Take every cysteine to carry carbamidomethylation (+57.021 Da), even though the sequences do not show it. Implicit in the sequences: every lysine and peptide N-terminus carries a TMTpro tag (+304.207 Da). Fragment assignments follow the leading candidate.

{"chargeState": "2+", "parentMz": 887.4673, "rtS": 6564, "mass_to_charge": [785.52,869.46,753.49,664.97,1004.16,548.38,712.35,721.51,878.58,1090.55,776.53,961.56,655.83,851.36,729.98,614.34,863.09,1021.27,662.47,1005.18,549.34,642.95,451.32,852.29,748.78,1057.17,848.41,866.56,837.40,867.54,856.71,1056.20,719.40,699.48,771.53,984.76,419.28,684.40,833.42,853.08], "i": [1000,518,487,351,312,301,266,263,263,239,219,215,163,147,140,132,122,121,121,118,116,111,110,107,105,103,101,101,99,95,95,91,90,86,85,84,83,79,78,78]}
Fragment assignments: y5 = 684.40, b1 +N = 419.28, b5 = 848.41, b6 +I = 961.56, b7 +E = 1090.55, b9^2+ +HT = 664.97, b11^2+ +LQ = 785.52, b2-H2O = 548.38, p-H2O^2+ = 878.58
Best match: NFPNAIEHTLQW (confidence 99%)
PTMs: only the fixed ones; Formula: C76[13C]7H121N19[15N]2O22; Monoisotopic mass: 1772.9171 Da; Mass error: +1.7 ppm; Explained intensity: 36%; Observed mass: 1772.920 Da; Peptide ends: one end was not made by the enzyme; Order not fixed by the main ion series: F2-A5, H8-T9, L10-Q11

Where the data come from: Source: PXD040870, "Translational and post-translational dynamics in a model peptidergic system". Species sampled: Rattus norvegicus. Sample conditions: strain: Sprague Dawley; material: supraoptic nucleus (neuronal cell bodies); group: treatments mixed within TMT plex: control and 48 h water deprivation; fraction: 12. The protease used was trypsin. Spectra from Orbitrap Fusion Lumos, fragmentation method CID. MS2 resolution: low (0.5 m/z tolerance).